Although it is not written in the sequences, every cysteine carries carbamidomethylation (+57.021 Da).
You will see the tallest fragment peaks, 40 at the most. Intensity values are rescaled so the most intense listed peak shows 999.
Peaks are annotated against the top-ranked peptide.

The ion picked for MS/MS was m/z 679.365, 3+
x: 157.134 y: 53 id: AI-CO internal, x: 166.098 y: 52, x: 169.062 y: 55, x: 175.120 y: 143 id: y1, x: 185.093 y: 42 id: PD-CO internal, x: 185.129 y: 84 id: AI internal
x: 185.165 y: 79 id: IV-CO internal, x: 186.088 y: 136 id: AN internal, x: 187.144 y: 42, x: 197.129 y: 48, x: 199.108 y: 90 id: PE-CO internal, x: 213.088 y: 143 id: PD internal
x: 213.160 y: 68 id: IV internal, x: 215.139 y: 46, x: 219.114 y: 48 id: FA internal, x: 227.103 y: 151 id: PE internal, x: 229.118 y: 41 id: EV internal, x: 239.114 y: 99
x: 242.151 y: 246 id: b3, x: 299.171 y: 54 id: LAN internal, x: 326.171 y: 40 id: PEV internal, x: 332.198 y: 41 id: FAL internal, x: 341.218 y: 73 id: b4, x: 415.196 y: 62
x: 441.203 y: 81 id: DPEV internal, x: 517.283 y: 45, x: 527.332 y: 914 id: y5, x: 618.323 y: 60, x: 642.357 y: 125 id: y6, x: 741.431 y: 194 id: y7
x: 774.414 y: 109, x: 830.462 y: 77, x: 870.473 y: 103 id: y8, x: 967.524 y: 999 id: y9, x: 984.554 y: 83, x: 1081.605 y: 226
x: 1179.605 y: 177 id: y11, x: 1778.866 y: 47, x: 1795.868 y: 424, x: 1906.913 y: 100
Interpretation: GAIVFALANPDPEVDPAIAR
ID confidence: fairly confident, 90%
PTMs: none
Elemental formula: C92H146N24O28
Cleavages seen: 9 of 19
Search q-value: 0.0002
From protein: NAD-dependent malic enzyme (SRIMR7_25460, A0ABY3Z5E4)
Organism: Streptomyces rimosus
Order not fixed by the main ion series: G1-I3, F5-N9, P10-D11, P16-A19

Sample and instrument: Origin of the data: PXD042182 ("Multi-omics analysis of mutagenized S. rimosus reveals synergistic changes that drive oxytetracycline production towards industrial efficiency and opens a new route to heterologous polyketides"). Sample origin: Streptomyces rimosus subsp. rimosus. Conditions of this sample: material: cells. Digest: trypsin. Run on Q Exactive HF. Fragment m/z values are singly charged equivalents where a charge could be assigned, and as recorded otherwise.